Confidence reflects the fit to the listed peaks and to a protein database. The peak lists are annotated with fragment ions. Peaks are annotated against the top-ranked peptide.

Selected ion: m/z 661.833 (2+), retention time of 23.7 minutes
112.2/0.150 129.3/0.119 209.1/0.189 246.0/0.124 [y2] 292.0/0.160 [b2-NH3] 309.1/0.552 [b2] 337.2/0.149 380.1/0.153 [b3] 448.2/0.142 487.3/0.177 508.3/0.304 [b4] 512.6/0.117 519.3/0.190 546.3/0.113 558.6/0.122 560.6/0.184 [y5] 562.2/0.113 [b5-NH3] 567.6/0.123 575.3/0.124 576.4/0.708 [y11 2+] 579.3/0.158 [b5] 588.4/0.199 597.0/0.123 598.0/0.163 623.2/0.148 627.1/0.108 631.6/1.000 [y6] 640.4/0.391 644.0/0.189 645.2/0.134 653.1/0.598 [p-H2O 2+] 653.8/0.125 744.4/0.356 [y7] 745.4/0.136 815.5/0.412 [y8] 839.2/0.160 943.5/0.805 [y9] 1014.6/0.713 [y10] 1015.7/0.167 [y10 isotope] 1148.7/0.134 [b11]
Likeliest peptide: (carb)-QHAQALANAEAR (0.85) or none of these (0.15)
Monoisotopic mass: 1321.6487 Da | Intensity explained: 65% | Cleavages seen: 9 of 11 | Neutral mass: 1321.651 Da | Order taken from the database: N8-E10

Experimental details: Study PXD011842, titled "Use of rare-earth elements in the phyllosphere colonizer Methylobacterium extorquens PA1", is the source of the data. Species: Methylorubrum extorquens PA1. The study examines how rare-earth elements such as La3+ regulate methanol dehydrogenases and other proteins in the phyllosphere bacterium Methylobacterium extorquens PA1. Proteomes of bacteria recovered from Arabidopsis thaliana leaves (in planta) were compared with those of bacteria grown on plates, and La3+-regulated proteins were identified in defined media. Sample conditions: strain: PA1; material: bacterial cells. Proteolysis was carried out with trypsin. Mass spectrometer Orbitrap Fusion, fragmentation HCD. Expect fragment mass errors of up to 0.5 m/z.